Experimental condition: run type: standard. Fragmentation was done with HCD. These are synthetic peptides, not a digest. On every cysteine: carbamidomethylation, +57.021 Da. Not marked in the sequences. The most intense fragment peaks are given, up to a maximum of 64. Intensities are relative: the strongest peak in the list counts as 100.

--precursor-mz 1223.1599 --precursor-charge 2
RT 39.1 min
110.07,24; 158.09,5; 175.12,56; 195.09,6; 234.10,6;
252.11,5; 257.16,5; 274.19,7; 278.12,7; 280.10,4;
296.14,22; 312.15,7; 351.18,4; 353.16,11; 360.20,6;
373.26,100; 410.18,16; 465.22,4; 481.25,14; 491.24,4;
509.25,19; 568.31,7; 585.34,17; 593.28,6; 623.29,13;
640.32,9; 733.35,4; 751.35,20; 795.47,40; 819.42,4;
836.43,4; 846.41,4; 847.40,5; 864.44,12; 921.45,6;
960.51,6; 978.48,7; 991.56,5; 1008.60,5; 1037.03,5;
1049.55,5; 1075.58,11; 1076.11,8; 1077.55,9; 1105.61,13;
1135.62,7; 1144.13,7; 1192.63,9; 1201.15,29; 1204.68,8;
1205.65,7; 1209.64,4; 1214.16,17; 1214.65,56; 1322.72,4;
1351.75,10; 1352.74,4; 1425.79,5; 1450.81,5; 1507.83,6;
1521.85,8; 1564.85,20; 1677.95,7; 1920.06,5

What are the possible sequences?
TGHGGVNQLGGVFVNGRPLPDVVR (99%)

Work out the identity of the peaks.
H immonium = 110.07; y1-NH3 = 158.09; y1 = 175.12; int. GH = 195.09; int. GHG = 252.11; y2-NH3 = 257.16; y2 = 274.19; b3-H2O = 278.12; b3 = 296.14; int. PDV = 312.15; int. HGGV = 351.18; b4 = 353.16; y3 = 373.26; b5 = 410.18; a6 = 481.25; b6-H2O = 491.24; b6 = 509.25; y5-NH3 = 568.31; y5 = 585.34; b7 = 623.29; b8 = 751.35; y7 = 795.47; a9 = 836.43; b9-H2O = 846.41; b9-NH3 = 847.40; b9 = 864.44; b10 = 921.45; b11 = 978.48; y9 = 1008.60; b21^2 = 1037.03; a12 = 1049.55; b12 = 1077.55; y10-NH3 = 1105.61; y22-NH3^2 = 1135.62; y22^2 = 1144.13; y11-NH3 = 1204.68; parent-H2O^2 = 1214.16; parent-NH3^2 = 1214.65; y12-NH3 = 1351.75; y13-NH3 = 1450.81; y14-NH3 = 1507.83; y15-NH3 = 1564.85; y16-NH3 = 1677.95; y18-NH3 = 1920.06

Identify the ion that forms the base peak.
The signal at m/z 373.26 is annotated y3: the last 3 residues (VVR), charge 1+.

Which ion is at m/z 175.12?
m/z 175.12 is assigned as y1, that is, the last residue (R), charge 1+.

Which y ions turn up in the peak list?
y1, y2, y3, y5, y7, y9 and y22.